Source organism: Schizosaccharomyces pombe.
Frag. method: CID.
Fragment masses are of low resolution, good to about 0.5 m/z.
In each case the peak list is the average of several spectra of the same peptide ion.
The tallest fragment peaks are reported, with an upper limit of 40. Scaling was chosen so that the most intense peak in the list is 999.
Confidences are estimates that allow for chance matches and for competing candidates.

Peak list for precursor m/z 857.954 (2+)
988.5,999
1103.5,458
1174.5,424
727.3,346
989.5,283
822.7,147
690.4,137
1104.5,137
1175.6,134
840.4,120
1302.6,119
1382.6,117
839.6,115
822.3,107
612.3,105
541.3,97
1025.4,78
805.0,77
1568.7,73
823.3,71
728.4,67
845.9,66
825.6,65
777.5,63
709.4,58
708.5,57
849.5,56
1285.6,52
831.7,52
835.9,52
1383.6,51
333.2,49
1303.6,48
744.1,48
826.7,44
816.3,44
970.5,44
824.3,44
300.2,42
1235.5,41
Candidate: LADLQADPNSPLFSVK
Assignment confidence: confident
Mods: none | Formula: C77H123N19O25 | Calculated monoisotopic mass: 1713.8938 Da | Matched intensity: 76% | Cleavages seen: 10 of 15 | Protein's organism: Schizosaccharomyces pombe | Order taken from the database: L1-D3, P8-N9, P11-L12, S14-V15
Fragment matches: {"300.2": "b3", "333.2": "y3", "541.3": "b5", "612.3": "b6", "690.4": "y6", "708.5": "y13^2", "709.4": "b7-H2O", "727.3": "b7", "728.4": "b7 M+1", "777.5": "y7", "970.5": "y9-H2O", "988.5": "y9", "989.5": "y9 M+1", "1025.4": "b10", "1103.5": "y10", "1174.5": "y11", "1175.6": "y11 M+1", "1235.5": "b12", "1285.6": "y12-NH3", "1302.6": "y12", "1303.6": "y12 M+1", "1382.6": "b13", "1383.6": "b13 M+1", "1568.7": "b15"}